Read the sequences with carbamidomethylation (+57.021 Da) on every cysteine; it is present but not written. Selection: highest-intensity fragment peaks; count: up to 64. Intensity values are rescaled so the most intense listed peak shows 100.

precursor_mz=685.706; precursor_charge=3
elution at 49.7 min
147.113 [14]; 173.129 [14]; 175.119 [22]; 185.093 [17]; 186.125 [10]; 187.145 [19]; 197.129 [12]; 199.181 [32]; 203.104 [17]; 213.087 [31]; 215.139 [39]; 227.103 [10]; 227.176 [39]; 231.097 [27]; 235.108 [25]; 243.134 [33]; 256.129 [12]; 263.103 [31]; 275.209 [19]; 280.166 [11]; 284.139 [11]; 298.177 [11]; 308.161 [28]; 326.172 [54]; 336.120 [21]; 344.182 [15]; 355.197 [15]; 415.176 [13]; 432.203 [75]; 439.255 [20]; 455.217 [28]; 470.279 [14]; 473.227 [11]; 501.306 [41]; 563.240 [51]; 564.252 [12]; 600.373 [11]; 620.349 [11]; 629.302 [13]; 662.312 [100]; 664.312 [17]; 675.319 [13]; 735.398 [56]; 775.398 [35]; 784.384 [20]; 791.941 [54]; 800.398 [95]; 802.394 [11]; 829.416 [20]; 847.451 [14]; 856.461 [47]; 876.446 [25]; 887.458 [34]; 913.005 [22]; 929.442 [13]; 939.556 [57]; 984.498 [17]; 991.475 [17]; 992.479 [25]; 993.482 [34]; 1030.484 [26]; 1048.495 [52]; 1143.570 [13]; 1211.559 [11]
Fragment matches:
mz,ion
147.11,y1
275.21,y2
501.31,y4
600.37,y5
939.56,y8
470.28,y8^2
620.35,y11^2
735.40,y13^2
791.94,y14^2
856.46,y15^2
913.01,y16^2
231.10,b2
344.18,b3
473.23,b4
847.45,y15-H2O^2
213.09,b2-H2O
326.17,b3-H2O
455.22,b4-H2O
203.10,a2
355.20,PEK internal
439.26,PLEV internal
First choice: ETIELTEDGKPLEVPEKK, probability 99%
Modifications: none; Formula: C90H151N21O33; Monoisotopic mass: 2054.0783 Da; Matched intensity: 34%; Bond coverage: 10 of 17; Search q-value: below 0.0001; Protein match: Vesicular glutamate transporter 2 (Slc17a6, Q8BLE7); Residues: 39-56; Organism: Mus musculus; Measured neutral mass: 2054.096 Da

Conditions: The sample was obtained from Mus musculus. Sample conditions: material: brain tryptic digest; dose: 100 ng peptide injected. Digest: trypsin. MS instrument: Q Exactive | fragmentation: HCD.